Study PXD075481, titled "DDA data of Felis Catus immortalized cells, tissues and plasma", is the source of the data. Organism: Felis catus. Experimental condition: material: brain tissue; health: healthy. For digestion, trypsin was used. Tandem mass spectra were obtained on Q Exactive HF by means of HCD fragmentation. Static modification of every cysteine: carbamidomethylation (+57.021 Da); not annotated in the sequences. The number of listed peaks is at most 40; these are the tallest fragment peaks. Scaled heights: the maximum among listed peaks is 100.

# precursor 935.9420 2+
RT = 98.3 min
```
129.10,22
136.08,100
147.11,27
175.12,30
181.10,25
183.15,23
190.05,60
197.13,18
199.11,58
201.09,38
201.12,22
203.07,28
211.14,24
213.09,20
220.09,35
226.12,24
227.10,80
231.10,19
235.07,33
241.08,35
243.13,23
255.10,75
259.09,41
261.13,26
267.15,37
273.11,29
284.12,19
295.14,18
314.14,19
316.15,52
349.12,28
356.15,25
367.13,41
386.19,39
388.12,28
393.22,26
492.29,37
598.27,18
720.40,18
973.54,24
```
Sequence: [Acetyl]-TELETAM[Oxidation]GM[Oxidation]IIDVFAR [0.90]
Modifications: acetylation on the N-terminus, oxidation on M7 and oxidation on M9
Molecular formula: C80H131N19O28S2
Calculated mass: 1869.8852 Da
Intensity explained: 22%
Bond coverage: 6 of 15
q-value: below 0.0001
Protein: EF-hand domain-containing protein (S100P, A0ABI7YZV3)
Position in protein: 2-17
Neutral mass: 1869.869 Da
Peaks accounted for:
ion	m/z
y1	175.12
y3	393.22
y4	492.29
y6	720.40
b2	273.11
b3	386.19
y9-64	973.54
b2-18	255.10
b5-18	598.27